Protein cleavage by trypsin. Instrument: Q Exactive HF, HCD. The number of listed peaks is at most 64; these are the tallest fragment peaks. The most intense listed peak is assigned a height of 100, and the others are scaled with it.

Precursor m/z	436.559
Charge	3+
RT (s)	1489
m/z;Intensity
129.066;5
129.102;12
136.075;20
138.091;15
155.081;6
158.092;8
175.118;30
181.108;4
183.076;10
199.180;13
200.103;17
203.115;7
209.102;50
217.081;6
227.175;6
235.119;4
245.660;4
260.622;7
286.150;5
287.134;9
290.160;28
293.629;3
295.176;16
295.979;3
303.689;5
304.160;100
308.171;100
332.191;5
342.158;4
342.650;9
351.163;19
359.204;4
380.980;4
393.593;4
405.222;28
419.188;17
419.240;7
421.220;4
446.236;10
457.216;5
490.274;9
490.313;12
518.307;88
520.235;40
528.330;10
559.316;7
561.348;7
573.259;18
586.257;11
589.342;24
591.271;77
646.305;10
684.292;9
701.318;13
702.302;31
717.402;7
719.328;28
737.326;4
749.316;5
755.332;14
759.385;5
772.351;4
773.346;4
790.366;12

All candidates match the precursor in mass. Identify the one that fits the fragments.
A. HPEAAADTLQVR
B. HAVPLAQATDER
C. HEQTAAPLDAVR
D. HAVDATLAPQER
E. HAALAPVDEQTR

B, i.e. HAVPLAQATDER.

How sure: almost certain, 99%
Fragment annotation:
158.09  y(1)-17
175.12  y(1)
181.11  a(2)
200.10  internal-AQ
203.12  b(4)(2+)
209.10  b(2)
217.08  internal-TD
260.62  y(4)(2+)
286.15  y(2)-18
287.13  y(2)-17
290.16  b(3)-18
295.18  b(6)(2+)
304.16  y(2)
308.17  b(3)
351.16  y(6)-18(2+)
359.20  b(7)(2+)
405.22  b(4)
419.19  y(3)
490.31  a(5)
518.31  b(5)
520.24  y(4)
561.35  a(6)
573.26  y(5)-18
589.34  b(6)
591.27  y(5)
701.32  y(6)-18
702.30  y(6)-17
717.40  b(7)
719.33  y(6)
772.35  y(7)-18
773.35  y(7)-17
790.37  y(7)